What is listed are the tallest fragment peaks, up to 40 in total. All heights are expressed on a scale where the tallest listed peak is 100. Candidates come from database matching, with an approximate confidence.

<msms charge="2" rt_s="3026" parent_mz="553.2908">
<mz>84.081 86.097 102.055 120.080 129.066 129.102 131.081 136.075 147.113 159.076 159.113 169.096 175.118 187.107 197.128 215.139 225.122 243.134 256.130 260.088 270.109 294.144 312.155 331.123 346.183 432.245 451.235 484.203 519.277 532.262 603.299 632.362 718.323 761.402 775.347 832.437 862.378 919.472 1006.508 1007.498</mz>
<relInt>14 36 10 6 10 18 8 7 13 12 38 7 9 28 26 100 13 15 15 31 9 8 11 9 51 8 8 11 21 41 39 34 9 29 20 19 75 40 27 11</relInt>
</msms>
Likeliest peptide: VSSAELSDAVK, firm
PTMs: none
Chemical formula: C46H80N12O19
Explained intensity: 41%
Source protein: Redox-sensing transcriptional repressor Rex (rex, A0ABM5LTB1)
Measured neutral mass: 1104.567 Da
Stretches of unproven order: D8-V10
Annotation: {"immonium K-NH3": 84.081, "immonium L/I": 86.097, "immonium E": 102.055, "y1-H2O": 129.102, "y1": 147.113, "a2": 159.113, "b2-H2O": 169.096, "b2": 187.107, "b3-H2O": 256.130, "y4": 432.245, "y9-H2O++": 451.235, "y5": 519.277, "y6": 632.362, "y7": 761.402, "y8": 832.437, "y9": 919.472, "y10": 1006.508}
Apparently also in the isolation window: EISGDAWGGGR (2+), giving y1 175.118, b2 243.134, y4 346.183, y5 532.262, y6 603.299, y7 718.323, y8 775.347, y9 862.378

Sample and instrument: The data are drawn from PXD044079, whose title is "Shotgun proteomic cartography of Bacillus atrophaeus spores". Taxonomy: Bacillus atrophaeus ATCC 9372. Conditions of this sample: strain: ATCC 9372; material: spores; extract: SDS-PAGE single band, trypsin digest. The protein sample was treated with trypsin for digestion. Measured on Q Exactive HF.